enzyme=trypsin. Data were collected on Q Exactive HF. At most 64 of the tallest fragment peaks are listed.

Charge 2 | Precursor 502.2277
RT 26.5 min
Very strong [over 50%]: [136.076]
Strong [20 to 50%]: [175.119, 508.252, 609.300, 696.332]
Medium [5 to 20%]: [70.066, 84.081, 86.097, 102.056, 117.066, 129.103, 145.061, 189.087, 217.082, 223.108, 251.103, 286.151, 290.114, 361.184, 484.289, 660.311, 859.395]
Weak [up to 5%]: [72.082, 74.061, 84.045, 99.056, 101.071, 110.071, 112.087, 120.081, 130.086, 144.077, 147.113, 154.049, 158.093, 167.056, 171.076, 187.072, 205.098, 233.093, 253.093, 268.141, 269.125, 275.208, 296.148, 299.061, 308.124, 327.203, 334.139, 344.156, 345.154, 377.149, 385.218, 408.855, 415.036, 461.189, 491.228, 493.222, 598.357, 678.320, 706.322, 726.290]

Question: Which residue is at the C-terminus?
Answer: Arginine, i.e. R.

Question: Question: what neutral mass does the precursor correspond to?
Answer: M = (m/z − 1.00728) × 2 = 1002.441 Da.

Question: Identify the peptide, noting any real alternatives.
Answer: GSYSTFGER
Confidence in the match: near certain, 99%

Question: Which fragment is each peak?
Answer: 74.061 is immonium T, 84.045 is immonium E-H2O, 102.056 is immonium E, 112.087 is immonium R-NH3, 117.066 is a(2), 120.081 is immonium F, 136.076 is immonium Y, 145.061 is b(2), 158.093 is y(1)-NH3, 171.076 is ST-H2O internal, 175.119 is y(1), 187.072 is GE internal, 189.087 is ST internal, 205.098 is FG internal, 223.108 is SY-CO internal, 233.093 is SY-H2O internal, 251.103 is SY internal, 286.151 is y(2)-H2O, 290.114 is b(3)-H2O, 296.148 is y(5)-H2O^2+, 308.124 is b(3), 334.139 is FGE internal, 344.156 is y(3)-NH3, 361.184 is y(3), 377.149 is b(4)-H2O, 491.228 is y(4)-NH3, 493.222 is prec-H2O^2+, 508.252 is y(4), 609.300 is y(5), 678.320 is y(6)-H2O, 696.332 is y(6), 859.395 is y(7)